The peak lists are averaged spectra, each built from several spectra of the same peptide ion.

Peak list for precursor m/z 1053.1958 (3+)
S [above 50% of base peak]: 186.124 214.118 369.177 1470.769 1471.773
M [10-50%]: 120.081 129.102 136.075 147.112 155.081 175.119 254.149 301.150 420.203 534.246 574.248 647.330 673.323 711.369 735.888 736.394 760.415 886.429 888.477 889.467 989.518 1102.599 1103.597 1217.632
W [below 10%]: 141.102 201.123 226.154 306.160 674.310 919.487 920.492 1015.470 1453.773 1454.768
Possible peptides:
  LRNVSTGDVNVEM(+15.99)NAAPGVDLTQLLNNMR (90%)
Formula: C130H221N41O46S2 | Share of listed intensity explained: 62% | Species: Homo sapiens
Peak labels: 175.12 y1 | 306.16 y2 | 420.20 y3 | 534.25 y4 | 647.33 y5 | 760.42 y6 | 888.48 y7 | 989.52 y8 | 1102.60 y9 | 1217.63 y10 | 1470.77 y13 | 735.89 y13^2+ | 254.15 internal PGV | 301.15 internal NVS | 369.18 internal PGVD | 736.39 y13^2+ iso1 | 889.47 y7 iso1 | 1103.60 y9 iso1 | 1471.77 y13 iso1

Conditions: Taxon: Homo sapiens. The spectra were recorded with HCD fragmentation.